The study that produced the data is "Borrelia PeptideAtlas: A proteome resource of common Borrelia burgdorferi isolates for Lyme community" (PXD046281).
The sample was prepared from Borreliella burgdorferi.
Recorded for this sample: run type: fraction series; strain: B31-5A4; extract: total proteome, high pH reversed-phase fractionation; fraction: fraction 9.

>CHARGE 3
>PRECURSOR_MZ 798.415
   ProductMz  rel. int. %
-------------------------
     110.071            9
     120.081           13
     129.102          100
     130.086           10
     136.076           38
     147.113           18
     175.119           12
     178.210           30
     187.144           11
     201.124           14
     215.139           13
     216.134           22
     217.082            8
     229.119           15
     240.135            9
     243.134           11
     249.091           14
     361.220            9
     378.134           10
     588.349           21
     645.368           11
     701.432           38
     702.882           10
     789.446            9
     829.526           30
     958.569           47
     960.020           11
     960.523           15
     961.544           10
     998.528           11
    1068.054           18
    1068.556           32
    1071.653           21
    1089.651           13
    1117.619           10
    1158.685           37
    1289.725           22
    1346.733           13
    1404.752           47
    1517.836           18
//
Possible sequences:
- (ac)-SKSESSNLLDMSIEKLNLSVR isolated at M+1 [60%]
- (ac)-SKSESSN(deam)LLDMSIEKLNLSVR [30%]
Observed mass: 2392.223 Da (M+1 peak)
Assigned peaks under the best match: y8 = 958.569; y12 = 1404.752; y6 = 701.432; y10 = 1158.685; y19++ iso1 = 1068.556; y7 = 829.526; internal KS = 216.134; y11 = 1289.725; y5 = 588.349; y9 = 1071.653; y19++ = 1068.054; y13 = 1517.836; internal LD = 229.119; y17++ iso1 = 960.523; internal SI = 201.124; internal IE-CO = 215.139; y1 = 175.119; internal IE = 243.134; y11++ = 645.368; y17++ = 960.020; y12++ = 702.882; b2-H2O = 240.135; y3 = 361.220; internal SE = 217.082